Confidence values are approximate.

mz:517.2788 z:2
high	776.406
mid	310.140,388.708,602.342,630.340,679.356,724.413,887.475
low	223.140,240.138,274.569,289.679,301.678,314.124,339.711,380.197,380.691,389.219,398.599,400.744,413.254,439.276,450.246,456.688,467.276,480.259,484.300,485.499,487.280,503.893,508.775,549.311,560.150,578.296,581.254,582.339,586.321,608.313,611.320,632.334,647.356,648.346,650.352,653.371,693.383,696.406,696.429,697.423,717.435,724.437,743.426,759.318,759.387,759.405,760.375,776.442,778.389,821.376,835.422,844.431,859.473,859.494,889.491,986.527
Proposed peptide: GSLPARAAYQ 99%
Precursor mass error: +7.5 ppm
Intensity explained: 73%
Bonds covered: 8 of 9
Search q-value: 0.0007
Source protein: 2-iminobutanoate/2-iminopropanoate deaminase (Rida, P52760)
Position in protein: 102-111
Protein's organism: Mus musculus
Precursor neutral mass: 1032.543 Da
Residues the ladder does not order: G1-S2
Assigned peaks: b3-H2O 240.138 | y2 310.140 | y7-NH3^2 380.197 | y7^2 388.708 | PARAA internal 467.276 | y9-NH3^2 480.259 | b6 582.339 | y5 608.313 | PARAAY internal 630.340 | b7 653.371 | y6 679.356 | b8 724.413 | y7-NH3 759.387 | y7 776.406 | b9 887.475 | y8 889.491

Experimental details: Species: Mus musculus. Recorded for this sample: material: liver; extract: endogenous peptide extract. The samples were not digested with a protease. The mass spectrometer used for acquisition was timsTOF HT.